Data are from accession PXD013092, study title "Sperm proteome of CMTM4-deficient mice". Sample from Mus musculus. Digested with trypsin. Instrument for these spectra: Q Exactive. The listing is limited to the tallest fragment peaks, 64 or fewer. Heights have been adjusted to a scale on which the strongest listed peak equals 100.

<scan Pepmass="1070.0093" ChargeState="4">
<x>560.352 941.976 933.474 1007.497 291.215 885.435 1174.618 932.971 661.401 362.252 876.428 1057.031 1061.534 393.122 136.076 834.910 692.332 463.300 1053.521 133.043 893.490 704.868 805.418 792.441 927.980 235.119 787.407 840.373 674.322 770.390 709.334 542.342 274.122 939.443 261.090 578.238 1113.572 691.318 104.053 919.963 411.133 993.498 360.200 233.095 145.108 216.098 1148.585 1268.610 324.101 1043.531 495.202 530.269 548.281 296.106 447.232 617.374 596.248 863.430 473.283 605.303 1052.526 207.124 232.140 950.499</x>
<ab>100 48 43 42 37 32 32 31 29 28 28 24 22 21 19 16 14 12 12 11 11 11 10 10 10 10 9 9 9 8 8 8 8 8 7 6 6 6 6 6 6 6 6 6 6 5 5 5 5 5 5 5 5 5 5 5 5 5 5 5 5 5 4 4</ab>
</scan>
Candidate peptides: {"[iTRAQ4plex]-SQSTGSLQQLPHMETLMVLC[Carbamidomethyl]YSIMENTC[Carbamidomethyl]TMTPTAK[iTRAQ4plex]": "near certain"}
Monoisotopic mass: 4276.0260 Da
Precursor mass error: -4.2 ppm
Explained intensity: 91%
Backbone bonds with an ion: 27 of 34
Protein's organism: Mus musculus
Order not shown by the fragments: P11-H12, C20-E25, N26-T27
Peak annotations: {"291.215": "y1", "362.252": "y2", "463.300": "y3", "560.352": "y4", "661.401": "y5", "792.441": "y6", "893.490": "y7", "1053.521": "y8", "1268.610": "y10", "232.140": "b1", "360.200": "b2", "447.232": "b3", "548.281": "b4", "605.303": "b5", "692.332": "b6", "805.418": "b7", "933.474": "b8", "1061.534": "b9", "1174.618": "b10", "704.868": "b12++", "770.390": "b13++", "834.910": "b14++", "885.435": "b15++", "941.976": "b16++", "1007.497": "b17++", "1057.031": "b18++", "1113.572": "b19++", "542.342": "y4-H2O", "530.269": "b4-H2O", "674.322": "b6-H2O", "787.407": "b7-H2O", "1043.531": "b9-H2O", "876.428": "b15-H2O++", "932.971": "b16-H2O++", "207.124": "int(PH-CO)", "216.098": "int(QS)", "233.095": "int(TM)", "235.119": "int(PH)", "261.090": "int(ME)", "274.122": "int(LC[Carbamidomethyl])", "296.106": "int(C[Carbamidomethyl]Y-CO)", "324.101": "int(C[Carbamidomethyl]Y)", "393.122": "int(C[Carbamidomethyl]YS-H2O)", "411.133": "int(C[Carbamidomethyl]YS)", "495.202": "int(PHME)", "596.248": "int(PHMET)", "709.334": "int(PHMETL)", "104.053": "imm. M", "133.043": "imm. C(cam)", "136.076": "imm. Y", "145.108": "cleaved tag"}